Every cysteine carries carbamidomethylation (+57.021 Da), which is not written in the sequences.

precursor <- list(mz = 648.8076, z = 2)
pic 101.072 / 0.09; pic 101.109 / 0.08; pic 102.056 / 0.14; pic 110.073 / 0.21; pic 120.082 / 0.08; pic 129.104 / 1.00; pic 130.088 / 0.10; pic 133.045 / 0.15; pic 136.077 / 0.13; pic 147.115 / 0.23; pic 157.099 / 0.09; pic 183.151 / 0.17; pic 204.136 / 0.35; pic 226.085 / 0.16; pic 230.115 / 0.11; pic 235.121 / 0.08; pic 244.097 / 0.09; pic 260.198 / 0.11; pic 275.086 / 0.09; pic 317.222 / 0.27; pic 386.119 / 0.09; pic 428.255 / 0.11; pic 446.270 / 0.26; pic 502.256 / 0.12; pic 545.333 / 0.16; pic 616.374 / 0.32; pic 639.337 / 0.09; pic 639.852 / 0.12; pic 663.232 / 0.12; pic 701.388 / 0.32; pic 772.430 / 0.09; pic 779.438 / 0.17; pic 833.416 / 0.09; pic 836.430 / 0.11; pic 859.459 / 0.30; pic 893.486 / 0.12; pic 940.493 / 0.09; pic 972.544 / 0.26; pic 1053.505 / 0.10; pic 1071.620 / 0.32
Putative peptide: ENCNYAVELGK, 99%
Molecular formula: C54H85N15O20S
Mass error: +14.7 ppm
Share of listed intensity explained: 60%
Measured neutral mass: 1295.601 Da
Cleavage: one end was not made by the enzyme
Peak annotations:
immonium K	101.109
a1	102.056
y1-H2O	129.104
y1-NH3	130.088
immonium C(cam)	133.045
immonium Y	136.077
y1	147.115
y2	204.136
b2-H2O	226.085
b2	244.097
internal-NC	275.086
y3	317.222
b3-H2O	386.119
y4-H2O	428.255
y4	446.270
y5	545.333
y6	616.374
b5-H2O	663.232
y7	779.438
y8	893.486
y9	1053.505

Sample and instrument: The origin of the sample is Homo sapiens. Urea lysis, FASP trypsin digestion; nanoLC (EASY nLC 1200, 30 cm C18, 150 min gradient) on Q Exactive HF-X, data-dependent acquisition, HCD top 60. The digest was prepared with trypsin. The method of fragmentation was HCD.